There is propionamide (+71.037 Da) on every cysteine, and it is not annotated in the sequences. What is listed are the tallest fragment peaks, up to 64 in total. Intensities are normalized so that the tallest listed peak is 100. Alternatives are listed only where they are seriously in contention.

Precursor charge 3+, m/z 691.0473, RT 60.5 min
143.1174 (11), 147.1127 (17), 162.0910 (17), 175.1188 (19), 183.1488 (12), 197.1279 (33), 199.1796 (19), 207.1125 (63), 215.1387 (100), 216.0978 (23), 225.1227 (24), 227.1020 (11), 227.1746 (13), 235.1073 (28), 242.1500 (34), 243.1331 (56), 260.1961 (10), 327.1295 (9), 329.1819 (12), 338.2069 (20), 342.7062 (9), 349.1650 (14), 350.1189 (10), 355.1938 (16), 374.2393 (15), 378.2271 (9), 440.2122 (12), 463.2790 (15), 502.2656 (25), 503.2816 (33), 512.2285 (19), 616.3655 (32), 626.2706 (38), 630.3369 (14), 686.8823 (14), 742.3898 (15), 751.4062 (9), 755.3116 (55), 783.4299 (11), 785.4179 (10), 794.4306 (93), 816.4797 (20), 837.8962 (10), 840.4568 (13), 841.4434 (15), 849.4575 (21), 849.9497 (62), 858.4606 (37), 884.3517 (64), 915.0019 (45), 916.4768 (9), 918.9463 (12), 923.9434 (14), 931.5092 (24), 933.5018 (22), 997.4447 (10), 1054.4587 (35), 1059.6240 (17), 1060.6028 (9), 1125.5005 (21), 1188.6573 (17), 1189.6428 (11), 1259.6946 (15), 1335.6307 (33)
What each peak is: {"a(2)+": 215.14, "y(14)++": 794.43, "y(15)-NH3++": 849.95, "b(2)+": 243.13, "y(16)++": 915.00, "y(15)++": 858.46, "internal LQ": 242.15, "y(4)+": 503.28, "y(5)+": 616.37, "b(2)-H2O+": 225.12, "y(8)+": 931.51, "internal QS": 216.10, "b(15)++": 849.46, "b(3)-H2O+": 338.21, "y(7)+": 816.48, "internal LL-CO": 199.18, "y(10)+": 1188.66, "y(1)+": 147.11, "y(11)+": 1259.69, "y(3)+": 374.24, "y(12)++": 686.88, "internal LL": 227.17, "internal LQS": 329.18, "y(2)+": 260.20}
First choice: ELLQSQLAEKDSLIENLK
Match probability: 0.99
PTMs: none
Molecular formula: C90H155N23O32
Precursor mass error: -0.4 ppm
Share of listed intensity explained: 49%
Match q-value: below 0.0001
Protein match: General vesicular transport factor p115 (USO1, P41541)
Neutral mass: 2070.120 Da
Stretches of unproven order: E1-L2, S5-Q6, E9-K10, S12-L13

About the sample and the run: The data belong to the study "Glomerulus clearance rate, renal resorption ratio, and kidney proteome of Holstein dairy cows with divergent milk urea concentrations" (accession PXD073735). The sample is from Bos taurus. Recorded for this sample: strain: German Holstein; material: kidney cortex and medulla; medium: total mixed ration, 15% crude protein. Protease used: trypsin. The instrument used was Q Exactive HF.